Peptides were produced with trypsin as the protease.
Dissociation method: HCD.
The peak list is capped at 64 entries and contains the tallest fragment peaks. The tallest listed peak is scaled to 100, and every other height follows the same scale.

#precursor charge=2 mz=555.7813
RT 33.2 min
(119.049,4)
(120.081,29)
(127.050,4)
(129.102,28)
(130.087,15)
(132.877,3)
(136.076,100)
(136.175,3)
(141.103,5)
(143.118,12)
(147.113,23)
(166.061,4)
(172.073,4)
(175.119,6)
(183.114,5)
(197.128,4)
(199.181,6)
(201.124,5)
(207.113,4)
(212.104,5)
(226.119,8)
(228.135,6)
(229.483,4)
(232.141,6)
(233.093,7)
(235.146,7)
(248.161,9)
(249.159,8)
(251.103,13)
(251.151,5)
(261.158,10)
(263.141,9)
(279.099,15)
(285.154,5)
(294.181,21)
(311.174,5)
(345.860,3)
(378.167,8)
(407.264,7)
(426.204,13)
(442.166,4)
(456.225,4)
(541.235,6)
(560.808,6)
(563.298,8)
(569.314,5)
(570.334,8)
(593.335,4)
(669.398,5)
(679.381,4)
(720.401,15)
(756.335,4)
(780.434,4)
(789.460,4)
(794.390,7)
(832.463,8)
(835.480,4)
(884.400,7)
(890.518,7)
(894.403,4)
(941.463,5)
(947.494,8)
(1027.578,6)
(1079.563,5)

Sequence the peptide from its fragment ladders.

Precursor m/z 555.7813, charge 2+, neutral mass 1109.548 Da.

y series, read from the C-terminus, starting from water plus a proton (19.018):
y1 147.113: +128.095 = K
y2 294.181: +147.068 = F
y3 407.264: +113.083 = L/I
y4 570.334: +163.070 = Y
y5 669.398: +99.064 = V
y6 832.463: +163.065 = Y
y7 947.494: +115.031 = D
Gap from the last y ion to MH+: 163.06 = Y

b series, reading in from the N-terminus, initial value a proton (1.007):
b2 279.099: +278.092 = maybe D + Y, or F + M, or M + M(+15.99); order not shown
b3 442.166: +163.067 = Y
b4 541.235: +99.069 = V

The matching sequence is YDYVYIFK, which has a calculated mass of 1109.543 Da. Telling L from I takes more than these masses.

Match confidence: 99%
Peak annotations: imm. Y (136.076); imm. F (120.081); y1-H2O (129.102); y1 (147.113); y2 (294.181); y1-NH3 (130.087); b2 (279.099); int. YVY (426.204); a2 (251.103); int. YV (263.141); int. DYV (378.167); y7 (947.494); y4 (570.334); y6 (832.463); y3 (407.264); int. YV-CO (235.146); b4 (541.235); y5 (669.398); b3 (442.166)